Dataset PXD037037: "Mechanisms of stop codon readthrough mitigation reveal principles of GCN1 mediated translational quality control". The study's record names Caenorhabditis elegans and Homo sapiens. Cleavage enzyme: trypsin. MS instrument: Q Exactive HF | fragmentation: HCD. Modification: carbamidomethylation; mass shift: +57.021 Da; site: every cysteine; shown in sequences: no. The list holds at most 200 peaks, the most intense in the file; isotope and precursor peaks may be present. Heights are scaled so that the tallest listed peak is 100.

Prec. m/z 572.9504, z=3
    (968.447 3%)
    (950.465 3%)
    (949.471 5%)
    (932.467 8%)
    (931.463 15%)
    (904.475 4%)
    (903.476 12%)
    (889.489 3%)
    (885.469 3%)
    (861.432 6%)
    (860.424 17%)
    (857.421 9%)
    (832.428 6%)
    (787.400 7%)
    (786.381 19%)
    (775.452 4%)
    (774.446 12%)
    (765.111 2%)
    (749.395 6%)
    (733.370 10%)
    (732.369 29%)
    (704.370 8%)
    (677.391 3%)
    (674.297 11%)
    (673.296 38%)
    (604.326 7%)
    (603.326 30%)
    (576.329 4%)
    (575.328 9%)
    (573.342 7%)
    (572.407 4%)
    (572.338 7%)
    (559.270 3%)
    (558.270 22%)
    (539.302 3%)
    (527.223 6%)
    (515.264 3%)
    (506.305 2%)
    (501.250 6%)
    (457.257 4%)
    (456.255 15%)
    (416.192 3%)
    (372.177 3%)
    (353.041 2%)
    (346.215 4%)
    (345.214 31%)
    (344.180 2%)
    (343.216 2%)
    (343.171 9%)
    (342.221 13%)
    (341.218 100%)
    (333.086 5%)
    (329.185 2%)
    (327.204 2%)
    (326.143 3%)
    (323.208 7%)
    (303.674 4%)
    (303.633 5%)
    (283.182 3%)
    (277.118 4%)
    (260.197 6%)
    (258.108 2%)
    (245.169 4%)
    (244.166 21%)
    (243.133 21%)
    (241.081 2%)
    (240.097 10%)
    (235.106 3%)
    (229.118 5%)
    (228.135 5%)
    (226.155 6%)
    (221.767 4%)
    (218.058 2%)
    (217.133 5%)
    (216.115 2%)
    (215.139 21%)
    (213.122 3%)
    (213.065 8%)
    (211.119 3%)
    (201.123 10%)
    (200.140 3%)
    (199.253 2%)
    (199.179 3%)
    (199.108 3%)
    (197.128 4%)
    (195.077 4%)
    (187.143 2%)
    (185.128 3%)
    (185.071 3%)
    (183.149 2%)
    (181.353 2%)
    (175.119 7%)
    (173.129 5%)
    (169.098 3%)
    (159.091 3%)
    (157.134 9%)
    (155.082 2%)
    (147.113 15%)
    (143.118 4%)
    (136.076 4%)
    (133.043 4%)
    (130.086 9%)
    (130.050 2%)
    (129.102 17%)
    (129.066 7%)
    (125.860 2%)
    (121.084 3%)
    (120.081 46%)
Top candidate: ARDLFEQALDGCPPK (0.99)
Mods: only the fixed ones | Molecular formula: C74H117N21O24S | Theoretical neutral mass: 1715.8301 Da | Backbone bonds with an ion: 12 of 14 | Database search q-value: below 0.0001 | Protein: Pre-mRNA-splicing factor SYF1 (XAB2, Q9HCS7) | Protein's organism: Homo sapiens
Fragment matches: 147.113 (y1); 244.166 (y2); 341.218 (y3); 501.250 (y4); 558.270 (y5); 673.296 (y6); 786.381 (y7); 857.421 (y8); 343.171 (b3); 456.255 (b4); 603.326 (b5); 732.369 (b6); 860.424 (b7); 931.463 (b8); 129.102 (y1-18); 130.086 (y1-17); 226.155 (y2-18); 323.208 (y3-18); 968.447 (y9-17); 211.119 (b2-17); 326.143 (b3-17); 575.328 (a5); 704.370 (a6); 832.428 (a7); 157.134 (AL-28 internal); 185.128 (AL internal); 201.123 (DL-28 internal); 218.058 (GC internal); 229.118 (DL internal); 240.097 (EQ-18 internal); 258.108 (EQ internal); 277.118 (FE internal); 333.086 (DGC internal); 120.081 (imm(F)); 133.043 (imm(C(cam))); 121.084 (imm(F) 13C); 245.169 (y2 13C); 342.221 (y3 13C); 457.257 (b4 13C); 559.270 (y5 13C); 576.329 (a5 13C); 604.326 (b5 13C); 674.297 (y6 13C); 733.370 (b6 13C); 861.432 (b7 13C); 932.467 (b8 13C)